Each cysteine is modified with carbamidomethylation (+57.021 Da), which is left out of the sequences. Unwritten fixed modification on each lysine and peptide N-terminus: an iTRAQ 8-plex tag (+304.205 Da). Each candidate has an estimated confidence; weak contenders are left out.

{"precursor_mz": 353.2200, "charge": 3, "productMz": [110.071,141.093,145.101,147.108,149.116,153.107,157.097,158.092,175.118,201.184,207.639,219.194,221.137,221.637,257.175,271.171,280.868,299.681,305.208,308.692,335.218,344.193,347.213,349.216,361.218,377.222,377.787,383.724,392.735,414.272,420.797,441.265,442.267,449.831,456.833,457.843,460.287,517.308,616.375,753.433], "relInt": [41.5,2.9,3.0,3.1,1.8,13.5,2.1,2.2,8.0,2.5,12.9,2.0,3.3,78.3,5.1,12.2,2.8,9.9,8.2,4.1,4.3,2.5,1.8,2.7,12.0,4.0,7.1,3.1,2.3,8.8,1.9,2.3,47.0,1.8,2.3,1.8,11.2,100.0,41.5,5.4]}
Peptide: HVGVSVR (0.99)
Modified residues: only the fixed ones
Molecular formula: C39[13C]7H80N15[15N]O12
Precursor error: +3.3 ppm
Matched intensity: 81%
Cleavages seen: 6 of 6
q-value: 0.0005
Neutral mass: 1056.638 Da
Order not fixed by the main ion series: none
Peak assignments: immonium H = 110.071 | VG internal = 157.097 | y1-NH3 = 158.092 | y1 = 175.118 | b1²⁺ = 221.637 | b2²⁺ = 271.171 | b3²⁺ = 299.681 | y6²⁺ = 308.692 | y3-NH3 = 344.193 | parent-H2O³⁺ = 347.213 | b4²⁺ = 349.216 | y3 = 361.218 | b5-H2O²⁺ = 383.724 | b5²⁺ = 392.735 | a1 = 414.272 | b1 = 442.267 | y4 = 460.287 | y5 = 517.308 | y6 = 616.375

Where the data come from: Species: Phaeodactylum tricornutum. The digest was prepared with trypsin. Instrument of acquisition: LTQ Orbitrap Velos.